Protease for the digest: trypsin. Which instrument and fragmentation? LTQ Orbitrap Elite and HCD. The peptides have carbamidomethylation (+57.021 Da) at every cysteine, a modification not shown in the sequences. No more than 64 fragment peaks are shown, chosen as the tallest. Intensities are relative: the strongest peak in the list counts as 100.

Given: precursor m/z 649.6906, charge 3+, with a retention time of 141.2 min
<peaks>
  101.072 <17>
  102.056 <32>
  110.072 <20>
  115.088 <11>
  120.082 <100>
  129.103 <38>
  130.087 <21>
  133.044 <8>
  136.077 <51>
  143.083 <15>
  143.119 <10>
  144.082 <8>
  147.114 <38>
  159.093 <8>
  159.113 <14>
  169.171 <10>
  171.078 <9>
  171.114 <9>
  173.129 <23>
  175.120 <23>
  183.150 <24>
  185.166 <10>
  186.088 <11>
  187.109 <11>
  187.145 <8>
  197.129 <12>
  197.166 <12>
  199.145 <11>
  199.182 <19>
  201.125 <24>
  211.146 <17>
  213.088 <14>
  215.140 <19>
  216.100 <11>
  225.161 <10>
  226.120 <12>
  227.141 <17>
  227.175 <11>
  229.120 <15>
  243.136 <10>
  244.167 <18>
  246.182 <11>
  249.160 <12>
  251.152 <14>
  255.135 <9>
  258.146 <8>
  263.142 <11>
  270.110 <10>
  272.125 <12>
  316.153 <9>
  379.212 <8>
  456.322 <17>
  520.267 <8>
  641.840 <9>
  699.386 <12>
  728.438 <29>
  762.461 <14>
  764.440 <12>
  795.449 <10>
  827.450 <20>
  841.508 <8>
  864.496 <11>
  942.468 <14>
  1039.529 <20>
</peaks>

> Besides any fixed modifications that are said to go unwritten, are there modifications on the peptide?
No, none to report.

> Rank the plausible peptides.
{"LHQLVFGLPDGAYFTLR": "99%"}

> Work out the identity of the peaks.
y1: 175.120
y5: 699.386
y7: 827.450
y8: 942.468
y9: 1039.529
y9 2+: 520.267
b2: 251.152
b3: 379.212
b7: 795.449
PDG internal: 270.110
imm. Q: 101.072
imm. H: 110.072
imm. F: 120.082
imm. Y: 136.077